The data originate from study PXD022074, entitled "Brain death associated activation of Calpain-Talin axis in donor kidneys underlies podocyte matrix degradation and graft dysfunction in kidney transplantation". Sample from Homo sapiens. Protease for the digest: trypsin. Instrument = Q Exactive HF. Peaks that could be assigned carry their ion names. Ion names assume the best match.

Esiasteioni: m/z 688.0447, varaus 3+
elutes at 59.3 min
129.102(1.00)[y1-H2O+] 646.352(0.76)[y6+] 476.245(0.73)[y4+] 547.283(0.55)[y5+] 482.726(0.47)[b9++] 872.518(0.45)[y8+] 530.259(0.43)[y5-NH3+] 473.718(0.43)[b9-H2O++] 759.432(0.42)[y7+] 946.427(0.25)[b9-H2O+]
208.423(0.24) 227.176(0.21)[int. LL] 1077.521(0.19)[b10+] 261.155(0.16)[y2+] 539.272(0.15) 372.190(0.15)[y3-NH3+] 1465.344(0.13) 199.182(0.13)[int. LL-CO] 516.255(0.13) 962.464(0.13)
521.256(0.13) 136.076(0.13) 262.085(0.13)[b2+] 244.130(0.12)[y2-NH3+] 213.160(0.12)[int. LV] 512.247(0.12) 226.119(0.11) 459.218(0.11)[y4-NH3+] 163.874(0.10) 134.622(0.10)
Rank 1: TC[Carbamidomethyl]KVTASESLLLLVASQNK (confidence 99%)
PTMs: carbamidomethylation on C2; Precursor error: -0.8 ppm; Intensity explained: 82%; Cleavages seen: 9 of 18; Protein match: Low-density lipoprotein receptor-related protein 2 (LRP2, P98164); Residues: 1427-1445; Organism: Homo sapiens; Measured neutral mass: 2061.112 Da